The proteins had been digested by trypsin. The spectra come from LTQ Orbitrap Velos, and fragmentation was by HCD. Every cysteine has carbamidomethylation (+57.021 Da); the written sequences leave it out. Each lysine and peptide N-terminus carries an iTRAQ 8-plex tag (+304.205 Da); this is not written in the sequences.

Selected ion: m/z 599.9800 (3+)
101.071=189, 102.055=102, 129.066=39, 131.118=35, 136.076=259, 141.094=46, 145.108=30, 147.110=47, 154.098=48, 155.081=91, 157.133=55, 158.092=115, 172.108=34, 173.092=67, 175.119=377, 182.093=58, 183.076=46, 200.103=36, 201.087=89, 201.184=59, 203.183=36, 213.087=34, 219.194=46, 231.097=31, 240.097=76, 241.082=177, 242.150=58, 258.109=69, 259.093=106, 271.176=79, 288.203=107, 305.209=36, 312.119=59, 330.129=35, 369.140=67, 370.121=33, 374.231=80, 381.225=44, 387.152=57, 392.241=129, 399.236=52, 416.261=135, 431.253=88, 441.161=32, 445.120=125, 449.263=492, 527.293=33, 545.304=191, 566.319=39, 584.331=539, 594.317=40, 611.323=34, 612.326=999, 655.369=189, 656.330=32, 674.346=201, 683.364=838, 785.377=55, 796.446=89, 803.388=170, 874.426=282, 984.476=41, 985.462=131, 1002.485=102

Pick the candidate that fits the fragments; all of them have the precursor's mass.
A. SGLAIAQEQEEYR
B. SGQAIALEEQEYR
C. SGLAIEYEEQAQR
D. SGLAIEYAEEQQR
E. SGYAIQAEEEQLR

Best fit: E
Matching b and y ions: 3 for A, 4 for B, 3 for C, 4 for D and 13 for E.

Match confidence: 0.99
Peak assignments: 612.326 = b3, 683.364 = b4, 584.331 = a3, 449.263 = b2, 175.119 = y1, 874.426 = y7, 136.076 = Y immonium, 674.346 = y5, 545.304 = y4, 101.071 = Q immonium, 655.369 = a4, 241.082 = int(EE-18), 803.388 = y6, 416.261 = y3, 985.462 = y8-17, 392.241 = b1, 158.092 = y1-17, 288.203 = y2, 259.093 = int(EE), 1002.485 = y8, 102.055 = E immonium, 796.446 = b5, 201.087 = int(AE), 431.253 = b2-18, 271.176 = y2-17, 240.097 = int(EQ-18), 258.109 = int(EQ), 369.140 = int(EEQ-18), 173.092 = int(AE-28), 312.119 = int(AEE-18), 242.150 = int(IQ), 387.152 = int(EEQ), 785.377 = y6-18, 399.236 = y3-17, 183.076 = int(AE-18), 984.476 = y8-18, 305.209 = cleaved tag, 200.103 = int(QA), 330.129 = int(AEE), 172.108 = int(QA-28), 527.293 = y4-18, 656.330 = y5-18, 231.097 = int(EE-28)